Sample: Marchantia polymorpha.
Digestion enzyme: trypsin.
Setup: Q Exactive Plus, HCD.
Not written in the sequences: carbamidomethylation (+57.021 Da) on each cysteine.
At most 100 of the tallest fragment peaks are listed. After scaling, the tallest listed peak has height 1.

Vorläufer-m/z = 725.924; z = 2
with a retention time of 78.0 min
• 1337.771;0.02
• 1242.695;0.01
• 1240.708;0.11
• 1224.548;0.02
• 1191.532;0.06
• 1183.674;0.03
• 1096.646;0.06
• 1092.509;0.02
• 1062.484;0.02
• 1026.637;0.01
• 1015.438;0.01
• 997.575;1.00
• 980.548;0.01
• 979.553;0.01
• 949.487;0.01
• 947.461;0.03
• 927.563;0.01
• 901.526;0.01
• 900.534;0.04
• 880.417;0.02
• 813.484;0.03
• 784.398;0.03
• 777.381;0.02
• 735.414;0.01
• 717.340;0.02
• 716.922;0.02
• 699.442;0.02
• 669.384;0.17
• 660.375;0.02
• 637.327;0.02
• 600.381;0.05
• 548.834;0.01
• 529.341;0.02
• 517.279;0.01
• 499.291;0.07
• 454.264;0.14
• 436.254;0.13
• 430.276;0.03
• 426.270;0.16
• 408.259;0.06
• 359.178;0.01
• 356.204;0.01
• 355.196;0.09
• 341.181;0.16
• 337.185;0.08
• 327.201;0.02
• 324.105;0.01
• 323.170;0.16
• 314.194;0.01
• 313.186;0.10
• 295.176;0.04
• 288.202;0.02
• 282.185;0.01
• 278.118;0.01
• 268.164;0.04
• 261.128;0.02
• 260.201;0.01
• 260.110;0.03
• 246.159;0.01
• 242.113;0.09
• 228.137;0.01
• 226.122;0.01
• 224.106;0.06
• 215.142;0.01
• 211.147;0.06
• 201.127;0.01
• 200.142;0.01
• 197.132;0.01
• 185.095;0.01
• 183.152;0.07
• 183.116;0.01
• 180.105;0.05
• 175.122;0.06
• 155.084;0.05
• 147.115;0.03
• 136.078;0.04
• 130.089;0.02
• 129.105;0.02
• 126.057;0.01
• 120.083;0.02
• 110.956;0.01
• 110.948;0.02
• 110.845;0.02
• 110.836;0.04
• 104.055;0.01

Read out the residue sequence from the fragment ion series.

With a charge of 2+, the precursor at m/z 725.924 amounts to 1449.833 Da as a neutral molecule.

y ladder, starting at 19.018 for water plus a proton, read from the C-terminus:
y1 175.122: +156.104 = R
y2 246.159: +71.037 = A
y4 430.276: +184.117 = a gap, perhaps A + L/I
y5 529.341: +99.065 = V
y6 600.381: +71.040 = A
y7 699.442: +99.061 = V
y8 813.484: +114.042 = N
y9 900.534: +87.050 = S
y10 997.575: +97.041 = P
y11 1096.646: +99.071 = V
y12 1183.674: +87.028 = S
y13 1240.708: +57.034 = G
y14 1337.771: +97.063 = P
Interval from the last y ion to the full peptide (MH+): 113.07 = L/I

b fragments, read from the N-terminus, starting with one proton (1.007):
b2 211.147: +210.140 = a gap, perhaps L/I + P
b3 268.164: +57.017 = G
b4 355.196: +87.032 = S
b5 454.264: +99.068 = V

Together the steps give LPGSVPSNVAV[gap 184.117]AR, with each open stretch written as its mass. L is written for L/I.

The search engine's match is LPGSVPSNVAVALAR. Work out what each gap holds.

184.117 Da is AL, whose residues add up to 184.121.
Peptide mass: 1449.830 Da (calculated).

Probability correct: 99%
Assignments: y1+ 175.122, y2+ 246.159, y4+ 430.276, y5+ 529.341, y6+ 600.381, y7+ 699.442, y8+ 813.484, y9+ 900.534, y10+ 997.575, y10++ 499.291, y11+ 1096.646, y11++ 548.834, y12+ 1183.674, y13+ 1240.708, y14+ 1337.771, y14++ 669.384, b2+ 211.147, b3+ 268.164, b4+ 355.196, b5+ 454.264, y10-H2O+ 979.553, y10-NH3+ 980.548, y14-H2O++ 660.375, b4-H2O+ 337.185, b5-H2O+ 436.254, a2+ 183.152, a4+ 327.201, a5+ 426.270, p-H2O++ 716.922, int. PGS 242.113, int. PGSV 341.181